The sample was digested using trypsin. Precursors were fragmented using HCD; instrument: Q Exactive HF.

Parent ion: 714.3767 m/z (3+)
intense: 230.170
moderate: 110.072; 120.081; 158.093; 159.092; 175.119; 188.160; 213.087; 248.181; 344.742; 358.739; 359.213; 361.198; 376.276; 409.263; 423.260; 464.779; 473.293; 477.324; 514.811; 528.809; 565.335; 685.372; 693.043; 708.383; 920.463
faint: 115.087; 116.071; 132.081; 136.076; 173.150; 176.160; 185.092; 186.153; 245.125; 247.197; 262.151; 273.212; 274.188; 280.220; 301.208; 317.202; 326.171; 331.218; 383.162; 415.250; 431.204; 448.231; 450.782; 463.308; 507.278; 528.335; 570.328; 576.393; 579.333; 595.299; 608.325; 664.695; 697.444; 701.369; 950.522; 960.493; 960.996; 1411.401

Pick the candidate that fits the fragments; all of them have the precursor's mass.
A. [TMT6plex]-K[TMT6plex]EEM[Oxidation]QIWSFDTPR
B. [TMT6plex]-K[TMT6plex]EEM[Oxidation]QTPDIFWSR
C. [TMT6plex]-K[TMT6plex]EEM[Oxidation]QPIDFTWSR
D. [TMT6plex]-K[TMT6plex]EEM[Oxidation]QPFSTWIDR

B, namely [TMT6plex]-K[TMT6plex]EEM[Oxidation]QTPDIFWSR.

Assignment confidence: 99%
Fragment ions: {"175.119": "y1 +R", "262.151": "y2 +S", "448.231": "y3 +W", "595.299": "y4 +F", "708.383": "y5 +I", "920.463": "y7 +PD", "358.739": "b2^2 +[TMT6plex]-K[TMT6plex]E", "423.260": "b3^2 +E", "158.093": "y1-NH3", "245.125": "y2-NH3", "431.204": "y3-NH3", "693.043": "parent-CH4SO^3", "326.171": "internal-PDI", "120.081": "Imm-F", "159.092": "Imm-W", "230.170": "intact tag"}